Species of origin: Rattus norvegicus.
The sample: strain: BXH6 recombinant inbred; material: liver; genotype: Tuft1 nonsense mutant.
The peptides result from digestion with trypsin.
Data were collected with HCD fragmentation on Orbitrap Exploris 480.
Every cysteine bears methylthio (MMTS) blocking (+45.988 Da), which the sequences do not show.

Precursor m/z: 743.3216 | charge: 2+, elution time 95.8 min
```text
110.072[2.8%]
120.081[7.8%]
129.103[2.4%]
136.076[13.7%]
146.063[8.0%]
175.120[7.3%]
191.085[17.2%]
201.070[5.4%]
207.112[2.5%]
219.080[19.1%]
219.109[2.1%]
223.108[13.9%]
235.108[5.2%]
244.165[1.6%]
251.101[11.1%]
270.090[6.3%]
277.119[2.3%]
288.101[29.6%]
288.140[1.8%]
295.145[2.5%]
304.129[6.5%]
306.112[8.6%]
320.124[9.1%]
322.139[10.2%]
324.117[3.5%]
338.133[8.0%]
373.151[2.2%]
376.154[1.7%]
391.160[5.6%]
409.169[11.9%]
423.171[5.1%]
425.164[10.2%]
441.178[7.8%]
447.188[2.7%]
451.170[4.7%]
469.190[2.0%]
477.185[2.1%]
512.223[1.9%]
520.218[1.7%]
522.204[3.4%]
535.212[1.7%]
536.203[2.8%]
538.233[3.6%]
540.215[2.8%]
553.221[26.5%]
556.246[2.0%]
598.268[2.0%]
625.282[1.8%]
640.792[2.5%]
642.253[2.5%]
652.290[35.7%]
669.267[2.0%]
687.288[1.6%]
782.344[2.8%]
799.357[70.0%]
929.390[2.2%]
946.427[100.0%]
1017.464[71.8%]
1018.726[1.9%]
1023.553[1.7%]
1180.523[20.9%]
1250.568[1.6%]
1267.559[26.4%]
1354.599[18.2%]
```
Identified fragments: y7 at 946.427 | y8 at 1017.464 | y6 at 799.357 | y5 at 652.290 | b3-H2O at 288.101 | y4 at 553.221 | y10 at 1267.559 | y9 at 1180.523 | b2 at 219.080 | y11 at 1354.599 | a2 at 191.085 | int(SY-CO) at 223.108 | immonium Y at 136.076 | int(SSYA) at 409.169 | int(SY) at 251.101 | y3 at 425.164 | int(SYA) at 322.139 | int(SSY-H2O) at 320.124 | b3 at 306.112 | int(SSY) at 338.133 | immonium F at 120.081 | y1 at 175.120 | int(SYA-H2O) at 304.129 | b2-H2O at 201.070 | int(YA) at 235.108 | b4-H2O at 451.170 | y2 at 324.117 | b5-H2O at 522.204 | y4-NH3 at 536.203 | b5 at 540.215 | int(FF) at 295.145 | int(YA-CO) at 207.112 | y7-NH3 at 929.390 | b6-H2O at 669.267 | y10-H2O²⁺ at 625.282 | y4-H2O at 535.212 | b6 at 687.288
Peptide candidates:
1. MSSYAFFVQTCR: high, 99%
Mods: only the fixed ones | Chemical formula: C65H96N16O18S3 | Share of listed intensity explained: 88% | Bond coverage: 11 of 11 | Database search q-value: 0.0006 | Order taken from the database: none